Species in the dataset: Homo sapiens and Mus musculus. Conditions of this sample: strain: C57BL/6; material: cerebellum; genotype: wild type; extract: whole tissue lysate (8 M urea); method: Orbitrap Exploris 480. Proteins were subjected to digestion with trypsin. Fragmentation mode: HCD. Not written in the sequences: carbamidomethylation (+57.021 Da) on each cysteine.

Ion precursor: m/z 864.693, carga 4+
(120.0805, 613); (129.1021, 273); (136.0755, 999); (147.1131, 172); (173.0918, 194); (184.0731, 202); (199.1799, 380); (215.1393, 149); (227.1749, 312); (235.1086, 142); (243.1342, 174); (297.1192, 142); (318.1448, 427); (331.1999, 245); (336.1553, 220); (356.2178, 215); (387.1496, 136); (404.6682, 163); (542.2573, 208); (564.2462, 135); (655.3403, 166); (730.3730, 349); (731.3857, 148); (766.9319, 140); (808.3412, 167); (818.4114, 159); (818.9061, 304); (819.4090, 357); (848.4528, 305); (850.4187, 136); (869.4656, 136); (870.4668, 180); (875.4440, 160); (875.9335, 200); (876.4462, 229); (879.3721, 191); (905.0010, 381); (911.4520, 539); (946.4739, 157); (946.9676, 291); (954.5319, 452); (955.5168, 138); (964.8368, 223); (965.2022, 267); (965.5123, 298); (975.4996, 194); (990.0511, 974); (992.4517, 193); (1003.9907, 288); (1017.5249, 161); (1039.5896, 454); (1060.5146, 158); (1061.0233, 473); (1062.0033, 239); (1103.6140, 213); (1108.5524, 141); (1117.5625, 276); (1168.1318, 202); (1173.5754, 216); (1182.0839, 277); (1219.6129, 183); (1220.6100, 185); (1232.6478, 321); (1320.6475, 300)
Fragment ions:
- y1-18, 129.1021
- imm Y, 136.0755
- y1, 147.1131
- b3-17, 297.1192
- y3, 331.1999
- int(EEQ), 387.1496
- b5, 564.2462
- y14^2, 766.9319
- b7, 808.3412
- y15^2, 848.4528
- b8, 879.3721
- y16^2, 905.0010
- y17^2, 954.5319
- y26^3, 964.8368
- y18^2, 990.0511
- b9, 992.4517
- y19^2, 1039.5896
- y20^2, 1103.6140
- y21^2, 1168.1318
- b22-18^2, 1173.5754
- y22^2, 1232.6478
- b24^2, 1320.6475
Leading candidate: QGQYSPM[Oxidation]AIEEQVAVIYAGVRGYLDKLEPSK (99%)
Mods: oxidation on M7
Calculated monoisotopic mass: 3454.7443 Da
Intensity explained: 40%
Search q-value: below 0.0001
Order taken from the database: Q1-S5, P6-M7, A18-L24, D25-E28, P29-S30